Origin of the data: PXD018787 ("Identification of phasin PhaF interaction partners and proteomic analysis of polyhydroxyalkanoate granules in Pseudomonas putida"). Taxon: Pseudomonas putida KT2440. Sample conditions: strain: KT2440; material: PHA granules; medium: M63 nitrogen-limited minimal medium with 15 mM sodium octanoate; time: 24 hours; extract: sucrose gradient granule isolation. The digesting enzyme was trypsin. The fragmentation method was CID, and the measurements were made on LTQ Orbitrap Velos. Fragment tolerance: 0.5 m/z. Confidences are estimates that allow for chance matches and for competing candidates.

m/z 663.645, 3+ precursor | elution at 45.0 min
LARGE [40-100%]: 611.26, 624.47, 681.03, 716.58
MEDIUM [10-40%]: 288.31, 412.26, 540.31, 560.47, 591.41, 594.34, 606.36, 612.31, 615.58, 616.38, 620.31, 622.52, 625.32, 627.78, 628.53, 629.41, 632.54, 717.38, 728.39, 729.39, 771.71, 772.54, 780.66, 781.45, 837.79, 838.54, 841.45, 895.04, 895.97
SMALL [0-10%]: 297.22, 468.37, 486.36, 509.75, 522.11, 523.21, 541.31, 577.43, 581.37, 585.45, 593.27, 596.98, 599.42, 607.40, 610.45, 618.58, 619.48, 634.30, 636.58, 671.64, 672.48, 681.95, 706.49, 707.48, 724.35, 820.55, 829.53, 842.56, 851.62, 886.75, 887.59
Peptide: EANDQAIQTYDSLHDLR - 99%
Mods: none
Molecular formula: C83H129N25O32
Theoretical neutral mass: 1987.9235 Da
Backbone bonds with an ion: 10 of 16
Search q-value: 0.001
Protein match: Uncharacterized protein (PP_5641, A0A140FWJ4)
Organism: Pseudomonas putida
What each peak is: 288.31 [y2], 486.36 [b9²⁺], 509.75 [y8²⁺], 540.31 [y4], 541.31 [y4 isotope], 560.47 [y9²⁺], 611.26 [b6-H2O], 612.31 [b6-H2O isotope], 624.47 [y10²⁺], 681.03 [y11²⁺], 716.58 [y12²⁺], 724.35 [b7-H2O], 780.66 [y13²⁺], 837.79 [y14²⁺], 851.62 [b15²⁺], 895.04 [y15²⁺]